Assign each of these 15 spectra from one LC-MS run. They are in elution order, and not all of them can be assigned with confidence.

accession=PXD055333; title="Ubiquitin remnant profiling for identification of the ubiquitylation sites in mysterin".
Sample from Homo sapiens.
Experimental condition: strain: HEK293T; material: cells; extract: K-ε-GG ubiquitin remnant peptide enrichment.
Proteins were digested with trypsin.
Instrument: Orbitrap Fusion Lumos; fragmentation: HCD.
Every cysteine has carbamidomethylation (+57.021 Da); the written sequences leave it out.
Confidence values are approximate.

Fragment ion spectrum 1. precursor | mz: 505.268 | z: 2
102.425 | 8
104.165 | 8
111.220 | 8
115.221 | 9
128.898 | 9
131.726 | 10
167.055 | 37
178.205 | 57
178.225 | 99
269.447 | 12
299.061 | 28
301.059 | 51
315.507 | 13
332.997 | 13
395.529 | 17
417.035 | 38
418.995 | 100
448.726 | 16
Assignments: none made
Proposed sequence: no reliable match

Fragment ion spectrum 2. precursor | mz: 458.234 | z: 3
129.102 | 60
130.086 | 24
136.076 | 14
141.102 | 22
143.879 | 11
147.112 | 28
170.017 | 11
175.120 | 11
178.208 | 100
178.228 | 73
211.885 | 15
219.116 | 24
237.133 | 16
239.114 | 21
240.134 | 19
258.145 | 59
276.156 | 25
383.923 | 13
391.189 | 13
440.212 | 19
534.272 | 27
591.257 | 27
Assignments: none made
Proposed sequence: no peptide assigned

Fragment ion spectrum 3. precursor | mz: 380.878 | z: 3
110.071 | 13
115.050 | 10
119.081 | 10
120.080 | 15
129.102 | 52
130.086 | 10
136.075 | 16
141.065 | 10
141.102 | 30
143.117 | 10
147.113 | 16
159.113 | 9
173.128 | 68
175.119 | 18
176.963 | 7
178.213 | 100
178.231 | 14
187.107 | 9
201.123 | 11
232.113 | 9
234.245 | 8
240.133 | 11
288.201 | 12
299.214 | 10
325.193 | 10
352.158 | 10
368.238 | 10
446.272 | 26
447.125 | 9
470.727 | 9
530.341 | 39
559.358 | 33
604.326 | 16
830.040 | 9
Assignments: none made
Proposed sequence: unknown

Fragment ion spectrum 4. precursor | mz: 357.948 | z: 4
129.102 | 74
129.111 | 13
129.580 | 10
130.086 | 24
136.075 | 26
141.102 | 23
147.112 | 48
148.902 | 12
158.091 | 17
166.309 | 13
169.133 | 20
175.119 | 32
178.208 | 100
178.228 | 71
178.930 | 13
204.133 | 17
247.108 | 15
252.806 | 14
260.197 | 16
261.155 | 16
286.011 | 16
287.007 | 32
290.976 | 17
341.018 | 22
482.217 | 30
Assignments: none made
Proposed sequence: no reliable match

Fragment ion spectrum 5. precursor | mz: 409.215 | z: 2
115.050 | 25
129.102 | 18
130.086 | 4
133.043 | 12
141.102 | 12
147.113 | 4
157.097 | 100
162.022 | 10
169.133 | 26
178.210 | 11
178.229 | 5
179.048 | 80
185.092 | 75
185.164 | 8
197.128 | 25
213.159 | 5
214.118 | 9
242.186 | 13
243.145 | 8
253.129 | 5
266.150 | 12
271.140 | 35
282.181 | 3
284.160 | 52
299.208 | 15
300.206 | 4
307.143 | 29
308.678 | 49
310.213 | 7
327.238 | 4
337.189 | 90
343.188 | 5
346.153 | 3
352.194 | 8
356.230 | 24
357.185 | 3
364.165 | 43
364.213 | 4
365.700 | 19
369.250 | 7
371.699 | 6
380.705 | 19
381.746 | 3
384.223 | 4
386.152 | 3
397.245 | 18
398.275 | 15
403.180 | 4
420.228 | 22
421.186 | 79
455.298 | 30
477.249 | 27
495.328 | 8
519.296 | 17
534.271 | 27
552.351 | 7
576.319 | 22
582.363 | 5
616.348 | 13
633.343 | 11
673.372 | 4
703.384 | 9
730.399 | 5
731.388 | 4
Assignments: none made
Proposed sequence: unknown

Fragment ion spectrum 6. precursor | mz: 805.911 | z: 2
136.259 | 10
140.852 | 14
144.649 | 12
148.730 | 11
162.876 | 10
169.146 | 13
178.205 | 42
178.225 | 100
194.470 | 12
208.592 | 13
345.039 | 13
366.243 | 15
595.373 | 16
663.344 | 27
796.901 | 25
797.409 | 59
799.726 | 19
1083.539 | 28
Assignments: none made
Proposed sequence: no peptide assigned

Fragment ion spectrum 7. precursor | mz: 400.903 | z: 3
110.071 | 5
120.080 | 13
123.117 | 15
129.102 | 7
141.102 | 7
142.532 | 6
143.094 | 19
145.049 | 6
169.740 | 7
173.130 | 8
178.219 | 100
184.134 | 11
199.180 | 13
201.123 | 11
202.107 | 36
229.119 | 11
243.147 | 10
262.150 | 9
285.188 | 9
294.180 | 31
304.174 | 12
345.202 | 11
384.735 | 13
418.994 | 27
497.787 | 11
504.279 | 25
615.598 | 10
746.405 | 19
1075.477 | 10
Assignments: a2 (201.12) | b2 (229.12) | y2 (262.15) | y4 (504.28) | y5 (746.41)
Proposed sequence: VELLK[+114.0429]ELSR, moderate

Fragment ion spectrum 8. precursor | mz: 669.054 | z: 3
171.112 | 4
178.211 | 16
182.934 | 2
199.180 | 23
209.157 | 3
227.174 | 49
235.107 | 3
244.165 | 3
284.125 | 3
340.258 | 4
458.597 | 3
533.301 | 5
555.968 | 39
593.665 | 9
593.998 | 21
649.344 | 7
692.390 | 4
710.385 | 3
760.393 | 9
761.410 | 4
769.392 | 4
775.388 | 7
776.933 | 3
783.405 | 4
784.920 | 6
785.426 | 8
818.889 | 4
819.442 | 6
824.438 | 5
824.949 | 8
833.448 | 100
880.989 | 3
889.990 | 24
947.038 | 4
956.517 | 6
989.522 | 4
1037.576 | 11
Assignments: none made
Proposed sequence: none found

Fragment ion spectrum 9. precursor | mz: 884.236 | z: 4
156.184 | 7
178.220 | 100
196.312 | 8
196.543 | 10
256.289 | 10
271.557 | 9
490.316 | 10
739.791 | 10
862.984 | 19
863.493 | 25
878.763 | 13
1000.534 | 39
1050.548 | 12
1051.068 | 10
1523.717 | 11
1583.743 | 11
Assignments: none made
Proposed sequence: no peptide assigned

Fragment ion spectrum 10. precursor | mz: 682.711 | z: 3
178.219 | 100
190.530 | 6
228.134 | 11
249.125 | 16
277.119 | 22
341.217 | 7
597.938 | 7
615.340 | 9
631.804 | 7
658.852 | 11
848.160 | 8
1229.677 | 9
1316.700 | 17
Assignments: a2 (249.13) | b2 (277.12) | internal-INL (341.22) | y10^2 (615.34) | y11^2 (658.85) | y10 (1229.68) | y11 (1316.70)
Proposed sequence: FEINLISPDTK[+114.0429]SVVLEK, low; FEINLISPDTKSVVLEK[+114.0429], very low
Localization is not certain.

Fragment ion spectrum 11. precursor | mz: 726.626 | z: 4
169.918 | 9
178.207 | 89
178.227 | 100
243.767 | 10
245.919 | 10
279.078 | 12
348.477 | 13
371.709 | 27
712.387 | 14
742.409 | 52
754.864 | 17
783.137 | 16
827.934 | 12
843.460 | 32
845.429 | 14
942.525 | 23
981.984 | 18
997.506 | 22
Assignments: y6^2 (371.71) | y6 (742.41) | y7 (843.46) | y8 (942.53)
Proposed sequence: K[+114.0429]QDEWIKFDDDKVSIVTPEDILR, very low; KQDEWIKFDDDK[+114.0429]VSIVTPEDILR, very low; KQDEWIK[+114.0429]FDDDKVSIVTPEDILR, very low
Localization is not certain.

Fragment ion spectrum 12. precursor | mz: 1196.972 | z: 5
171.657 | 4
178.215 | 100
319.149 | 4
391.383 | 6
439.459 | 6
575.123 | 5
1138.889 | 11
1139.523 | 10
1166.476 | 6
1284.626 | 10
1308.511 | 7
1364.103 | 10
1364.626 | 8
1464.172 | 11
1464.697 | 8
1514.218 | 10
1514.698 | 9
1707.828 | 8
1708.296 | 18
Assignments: none made
Proposed sequence: no confident match

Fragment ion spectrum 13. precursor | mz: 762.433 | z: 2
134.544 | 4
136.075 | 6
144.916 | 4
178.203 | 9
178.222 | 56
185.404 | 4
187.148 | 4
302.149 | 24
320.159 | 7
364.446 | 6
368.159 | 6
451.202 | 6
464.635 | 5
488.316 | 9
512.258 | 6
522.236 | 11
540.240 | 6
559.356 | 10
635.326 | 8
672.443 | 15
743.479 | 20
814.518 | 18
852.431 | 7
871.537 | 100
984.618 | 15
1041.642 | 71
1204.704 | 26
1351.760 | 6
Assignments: none made
Proposed sequence: no peptide assigned

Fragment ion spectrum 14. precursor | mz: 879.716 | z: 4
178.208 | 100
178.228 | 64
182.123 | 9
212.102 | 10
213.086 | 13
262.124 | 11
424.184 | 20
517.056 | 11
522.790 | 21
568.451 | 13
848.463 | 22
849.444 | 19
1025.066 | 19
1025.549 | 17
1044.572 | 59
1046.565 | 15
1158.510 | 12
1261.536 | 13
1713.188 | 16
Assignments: internal-PNPD (424.18) | y9^2 (522.79) | y7 (848.46) | b19^2 (1025.07) | y9 (1044.57)
Proposed sequence: MDVANLAK[+114.0429]VFGPTIVAHAVPNPDPVTMLQDIK, low

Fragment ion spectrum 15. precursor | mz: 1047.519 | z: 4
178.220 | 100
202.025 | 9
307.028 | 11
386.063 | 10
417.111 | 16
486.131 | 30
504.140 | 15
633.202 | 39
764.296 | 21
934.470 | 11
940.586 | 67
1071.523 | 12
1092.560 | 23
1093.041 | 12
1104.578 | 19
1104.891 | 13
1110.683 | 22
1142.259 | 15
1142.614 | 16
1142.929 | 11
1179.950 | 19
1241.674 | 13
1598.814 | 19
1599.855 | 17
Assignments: none made
Proposed sequence: no reliable match